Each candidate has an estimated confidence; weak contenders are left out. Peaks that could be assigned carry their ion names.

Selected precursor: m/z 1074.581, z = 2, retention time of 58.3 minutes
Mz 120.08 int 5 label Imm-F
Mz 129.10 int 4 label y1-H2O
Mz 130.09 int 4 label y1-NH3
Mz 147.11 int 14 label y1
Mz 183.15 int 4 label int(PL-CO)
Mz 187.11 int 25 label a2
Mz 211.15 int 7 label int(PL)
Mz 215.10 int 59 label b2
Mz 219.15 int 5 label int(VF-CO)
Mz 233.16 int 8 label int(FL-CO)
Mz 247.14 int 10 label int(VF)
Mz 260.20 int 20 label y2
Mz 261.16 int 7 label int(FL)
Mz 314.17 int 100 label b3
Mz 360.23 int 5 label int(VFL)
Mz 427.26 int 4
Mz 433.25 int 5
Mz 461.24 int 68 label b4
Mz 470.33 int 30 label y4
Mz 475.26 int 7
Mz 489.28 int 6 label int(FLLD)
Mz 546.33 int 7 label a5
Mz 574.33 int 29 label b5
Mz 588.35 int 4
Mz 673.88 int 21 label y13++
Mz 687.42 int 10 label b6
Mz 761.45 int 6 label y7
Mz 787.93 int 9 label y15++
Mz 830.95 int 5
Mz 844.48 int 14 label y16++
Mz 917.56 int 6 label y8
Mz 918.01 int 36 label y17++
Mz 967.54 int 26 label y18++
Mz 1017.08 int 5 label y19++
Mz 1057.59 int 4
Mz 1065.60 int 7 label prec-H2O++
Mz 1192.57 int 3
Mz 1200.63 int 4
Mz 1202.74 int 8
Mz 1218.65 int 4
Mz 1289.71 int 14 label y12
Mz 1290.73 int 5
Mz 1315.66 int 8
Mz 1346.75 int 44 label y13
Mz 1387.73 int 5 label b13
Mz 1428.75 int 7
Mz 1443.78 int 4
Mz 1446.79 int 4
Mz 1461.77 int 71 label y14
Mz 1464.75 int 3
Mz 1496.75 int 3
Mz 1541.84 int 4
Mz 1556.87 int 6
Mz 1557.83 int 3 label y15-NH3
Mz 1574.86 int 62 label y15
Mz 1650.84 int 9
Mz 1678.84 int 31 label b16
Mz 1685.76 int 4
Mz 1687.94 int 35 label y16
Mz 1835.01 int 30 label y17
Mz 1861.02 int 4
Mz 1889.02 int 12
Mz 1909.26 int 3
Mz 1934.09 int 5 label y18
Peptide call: DVVFLLDGSEGVRSGFPLLK 0.99
Molecular formula: C99H158N24O29
Theoretical neutral mass: 2147.1627 Da
Intensity explained: 87%
Protein: Collagen alpha-3(VI) chain (COL6A3, P12111)
Location: 1029-1048
Protein's organism: Homo sapiens
Neutral mass: 2147.147 Da
Order taken from the database: S9-V12, S14-F16, P17-L18

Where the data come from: The sample was taken from Homo sapiens. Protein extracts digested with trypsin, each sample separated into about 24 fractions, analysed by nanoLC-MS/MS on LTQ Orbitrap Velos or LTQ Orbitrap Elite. Proteolysis: trypsin. Tandem mass spectra were obtained by HCD.